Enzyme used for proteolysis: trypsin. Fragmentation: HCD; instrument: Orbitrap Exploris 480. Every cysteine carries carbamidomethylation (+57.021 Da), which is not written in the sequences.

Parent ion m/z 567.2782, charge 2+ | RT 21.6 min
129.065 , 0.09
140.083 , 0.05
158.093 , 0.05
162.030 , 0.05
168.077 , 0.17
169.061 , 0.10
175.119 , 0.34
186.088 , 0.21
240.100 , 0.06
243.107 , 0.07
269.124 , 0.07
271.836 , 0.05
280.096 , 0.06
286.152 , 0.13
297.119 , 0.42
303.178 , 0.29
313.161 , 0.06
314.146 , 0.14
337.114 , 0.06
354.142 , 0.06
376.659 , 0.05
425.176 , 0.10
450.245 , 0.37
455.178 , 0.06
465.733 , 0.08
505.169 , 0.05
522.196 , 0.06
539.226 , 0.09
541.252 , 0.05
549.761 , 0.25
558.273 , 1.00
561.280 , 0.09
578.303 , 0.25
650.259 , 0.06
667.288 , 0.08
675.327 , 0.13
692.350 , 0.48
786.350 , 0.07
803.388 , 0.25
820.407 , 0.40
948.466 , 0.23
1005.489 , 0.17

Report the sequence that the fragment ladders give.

Precursor: m/z 567.2782; charge: 2+; neutral mass: 1132.542 Da.

Series: y; read from: C-terminus; start: water plus a proton (19.018):
y1 175.119: +156.101 = R
y2 303.178: +128.059 = Q
y3 450.245: +147.067 = F
y4 578.303: +128.058 = Q
y5 692.350: +114.047 = N
y6 820.407: +128.057 = Q
y7 948.466: +128.059 = Q
y8 1005.489: +57.023 = G
Between the last y ion and the whole peptide (MH+): 128.06 = Q

For the b series, read from the N-terminus and start from a proton (1.007):
b2 186.088: +185.081 = a gap, perhaps A + N, or G + Q
b3 314.146: +128.058 = Q

Answer: the peptide is QGQQNQFQR, with calculated mass 1132.537 Da.

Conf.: 99%
Peak assignments: 175.119 (y1) | 303.178 (y2) | 450.245 (y3) | 578.303 (y4) | 692.350 (y5) | 820.407 (y6) | 948.466 (y7) | 1005.489 (y8) | 186.088 (b2) | 314.146 (b3) | 561.280 (y4-NH3) | 675.327 (y5-NH3) | 803.388 (y6-NH3) | 168.077 (b2-H2O) | 169.061 (b2-NH3) | 297.119 (b3-NH3) | 425.176 (b4-NH3) | 539.226 (b5-NH3) | 158.093 (a2) | 286.152 (a3) | 558.273 (precursor-H2O(2+)) | 243.107 (int QN)